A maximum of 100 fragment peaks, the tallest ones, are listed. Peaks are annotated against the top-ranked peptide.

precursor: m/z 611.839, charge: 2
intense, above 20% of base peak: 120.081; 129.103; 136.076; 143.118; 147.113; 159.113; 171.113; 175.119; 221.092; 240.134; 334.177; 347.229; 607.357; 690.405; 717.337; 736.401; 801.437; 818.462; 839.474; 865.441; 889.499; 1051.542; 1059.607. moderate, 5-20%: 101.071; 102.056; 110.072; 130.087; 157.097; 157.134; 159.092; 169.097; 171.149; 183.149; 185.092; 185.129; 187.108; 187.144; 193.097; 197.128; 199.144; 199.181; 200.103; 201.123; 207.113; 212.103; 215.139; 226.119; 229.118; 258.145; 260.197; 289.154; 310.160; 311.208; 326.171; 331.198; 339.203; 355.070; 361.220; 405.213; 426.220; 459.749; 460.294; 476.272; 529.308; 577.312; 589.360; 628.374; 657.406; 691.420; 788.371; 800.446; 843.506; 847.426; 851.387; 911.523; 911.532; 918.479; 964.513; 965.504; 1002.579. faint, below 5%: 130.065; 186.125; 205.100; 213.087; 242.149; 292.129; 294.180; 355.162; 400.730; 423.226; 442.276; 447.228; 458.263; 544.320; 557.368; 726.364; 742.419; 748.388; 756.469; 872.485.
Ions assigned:
101.071  imm Q
102.056  imm E
129.103  y1-H2O
130.087  y1-NH3
136.076  imm Y
147.113  y1
193.097  a2
221.092  b2
242.149  internal GLA
260.197  y2
334.177  b3
347.229  y3
400.730  y7-H2O²⁺
405.213  b4
458.263  y4-H2O
476.272  y4
589.360  y5
690.405  y6
800.446  y7-H2O
801.437  y7-NH3
818.462  y7
889.499  y8
1002.579  y9
1059.607  y10
Proposed peptide: YGLAQTIESIK (confidence 0.99)
PTMs: none | Monoisotopic mass: 1221.6605 Da | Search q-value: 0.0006 | From protein: Tubulin-specific chaperone, putative (Tb10.61.2930, Q388K4) | Neutral mass: 1221.663 Da

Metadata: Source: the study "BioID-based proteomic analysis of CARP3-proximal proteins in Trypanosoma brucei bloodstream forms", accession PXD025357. The sample is from Trypanosoma brucei. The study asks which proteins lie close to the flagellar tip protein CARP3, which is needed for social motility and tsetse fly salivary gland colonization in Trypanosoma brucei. Sample conditions: material: cells; time: bloodstream form. Protease used: trypsin. The mass spectrometer used for acquisition was Q Exactive. Peaks come from MaxQuant's processed lists, in which most multiply charged fragments are given as 1+.